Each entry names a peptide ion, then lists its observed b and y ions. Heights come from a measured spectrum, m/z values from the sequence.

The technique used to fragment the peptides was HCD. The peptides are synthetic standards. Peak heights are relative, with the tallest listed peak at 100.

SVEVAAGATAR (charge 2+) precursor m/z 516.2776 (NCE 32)
175.119	10	y1
187.108	48	b2
246.156	1	y2
273.653	1	y6(2+)
309.172	1	y7(2+)
316.150	45	b3
347.204	5	y3
415.219	9	b4
418.241	11	y4
423.227	2	y9(2+)
475.262	56	y5
486.256	5	b5
546.299	56	y6
617.337	100	y7
716.405	42	y8
786.399	2	b9
845.448	51	y9

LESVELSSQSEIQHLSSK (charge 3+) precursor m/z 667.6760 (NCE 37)
147.113	16	y1
234.145	18	y2
243.134	100	b2
321.177	49	y3
330.166	29	b3
429.234	9	b4
434.261	25	y4
471.256	1	y8(2+)
514.772	4	y9(2+)
558.277	3	b5
571.320	55	y5
578.801	2	y10(2+)
622.318	7	y11(2+)
665.833	12	y12(2+)
699.378	25	y6
722.376	8	y13(2+)
786.897	3	y14(2+)
812.462	24	y7
836.431	2	y15(2+)
941.505	16	y8
1028.537	44	y9
1156.596	8	y10
1243.628	19	y11
1330.660	29	y12
1443.744	6	y13
1572.786	4	y14

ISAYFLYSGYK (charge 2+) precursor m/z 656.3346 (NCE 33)
147.113	58	y1
201.123	100	b2
272.160	25	b3
309.150	4	y5(2+)
310.176	16	y2
367.198	34	y3
435.224	5	b4
439.226	4	y7(2+)
454.230	71	y4
582.292	13	b5
617.293	74	y5
730.377	59	y6
877.445	87	y7
1040.509	43	y8
1111.546	47	y9
1198.578	54	y10

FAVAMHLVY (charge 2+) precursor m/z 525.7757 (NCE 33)
182.081	68	y1
219.113	100	b2
281.150	5	y2
318.181	10	b3
385.705	5	b7(2+)
389.218	3	b4
520.259	3	b5
531.293	19	y4
657.318	23	b6
662.333	10	y5
733.370	22	y6
770.402	18	b7
832.439	33	y7
869.470	7	b8
903.476	15	y8

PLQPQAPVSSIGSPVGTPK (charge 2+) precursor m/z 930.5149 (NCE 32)
147.113	4	y1
211.144	45	b2
244.166	29	y2
339.203	100	b3
345.213	4	y3
402.235	6	y4
436.255	5	b4
564.314	8	b5
598.356	26	y6
613.343	5	y13(2+)
635.351	20	b6
648.862	4	y14(2+)
685.388	7	y7
732.404	1	b7
742.409	21	y8
761.417	22	y16(2+)
825.446	2	y17(2+)
831.472	1	b8
855.493	6	y9
942.525	9	y10
1005.536	1	b10
1029.557	18	y11
1128.626	3	y12
1225.679	70	y13
1262.674	1	b13
1296.716	18	y14
1424.774	4	y15
1521.827	55	y16

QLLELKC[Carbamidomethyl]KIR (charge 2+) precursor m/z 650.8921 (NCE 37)
175.119	100	y1
242.150	38	b2
288.203	10	y2
355.234	15	b3
409.257	17	y6(2+)
416.298	15	y3
484.277	6	b4
530.321	10	y8(2+)
576.329	53	y4
586.863	12	y9(2+)
704.424	57	y5
817.508	68	y6
946.550	80	y7
1059.634	86	y8

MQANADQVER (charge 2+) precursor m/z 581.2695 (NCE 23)
175.119	5	y1
260.106	61	b2
304.162	6	y2
331.143	18	b3
403.230	5	y3
445.186	5	b4
451.720	2	y8(2+)
515.749	17	y9(2+)
531.289	6	y4
631.250	2	b6
646.315	16	y5
717.353	14	y6
759.309	1	b7
831.396	26	y7
858.377	2	b8
902.433	100	y8
987.420	2	b9
1030.491	5	y9

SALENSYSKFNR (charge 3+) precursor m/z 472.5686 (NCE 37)
159.076	45	b2
175.119	60	y1
272.160	5	b3
289.162	16	y2
326.182	6	y5(2+)
407.714	12	y6(2+)
436.230	51	y3
451.230	23	y7(2+)
508.251	21	y8(2+)
572.773	17	y9(2+)
629.315	5	y10(2+)
651.357	100	y5
814.421	50	y6
901.453	42	y7
1015.496	40	y8
1144.538	11	y9